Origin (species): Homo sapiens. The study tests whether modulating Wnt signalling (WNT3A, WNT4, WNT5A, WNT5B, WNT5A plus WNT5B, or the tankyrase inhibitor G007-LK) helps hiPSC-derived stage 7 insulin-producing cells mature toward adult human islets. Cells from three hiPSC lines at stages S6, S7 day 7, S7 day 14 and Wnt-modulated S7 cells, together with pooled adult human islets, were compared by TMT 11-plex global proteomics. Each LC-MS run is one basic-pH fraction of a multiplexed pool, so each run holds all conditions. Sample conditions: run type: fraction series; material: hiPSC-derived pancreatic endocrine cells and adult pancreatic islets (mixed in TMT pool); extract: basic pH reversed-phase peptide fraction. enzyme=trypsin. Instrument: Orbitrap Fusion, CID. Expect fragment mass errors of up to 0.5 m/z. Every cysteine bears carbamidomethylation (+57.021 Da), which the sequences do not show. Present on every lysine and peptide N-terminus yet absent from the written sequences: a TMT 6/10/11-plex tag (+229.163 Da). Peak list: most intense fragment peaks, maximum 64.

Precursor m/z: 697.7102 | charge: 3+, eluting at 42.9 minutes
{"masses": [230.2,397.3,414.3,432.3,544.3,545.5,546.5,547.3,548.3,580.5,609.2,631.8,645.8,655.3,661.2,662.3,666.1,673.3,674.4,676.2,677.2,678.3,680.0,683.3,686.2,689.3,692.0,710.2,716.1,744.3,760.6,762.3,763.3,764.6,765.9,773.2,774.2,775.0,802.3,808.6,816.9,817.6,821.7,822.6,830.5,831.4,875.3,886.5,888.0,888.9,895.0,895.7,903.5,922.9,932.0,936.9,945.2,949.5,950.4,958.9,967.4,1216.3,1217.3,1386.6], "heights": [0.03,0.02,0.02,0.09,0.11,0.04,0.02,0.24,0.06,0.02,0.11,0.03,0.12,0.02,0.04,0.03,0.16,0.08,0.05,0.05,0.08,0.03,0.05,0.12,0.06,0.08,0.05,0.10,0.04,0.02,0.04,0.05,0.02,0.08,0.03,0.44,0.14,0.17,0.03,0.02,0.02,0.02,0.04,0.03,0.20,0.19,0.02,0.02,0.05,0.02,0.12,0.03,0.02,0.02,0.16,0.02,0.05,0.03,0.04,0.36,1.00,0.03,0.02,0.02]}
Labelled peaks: 432.3 -> b2, 544.3 -> y4, 545.5 -> y4 iso1, 547.3 -> b3, 548.3 -> b3 iso1, 609.2 -> y8^2+, 645.8 -> b8^2+, 661.2 -> b4, 673.3 -> y5, 710.2 -> b9^2+, 716.1 -> y10^2+, 762.3 -> b5, 763.3 -> b5 iso1, 773.2 -> y11^2+, 802.3 -> y6, 830.5 -> y12^2+, 875.3 -> b6, 888.0 -> y13^2+, 895.0 -> b12^2+, 958.9 -> b13^2+
Candidates:
  SDDNTIGKEEIQQR 99%
PTMs: only the fixed ones; Calculated monoisotopic mass: 2090.1010 Da; Intensity explained: 42%; Bonds covered: 11 of 13; Source protein: Spectrin alpha chain, non-erythrocytic 1 (SPTAN1, Q13813); Residues: 1831-1844; Specificity: one end was not made by the enzyme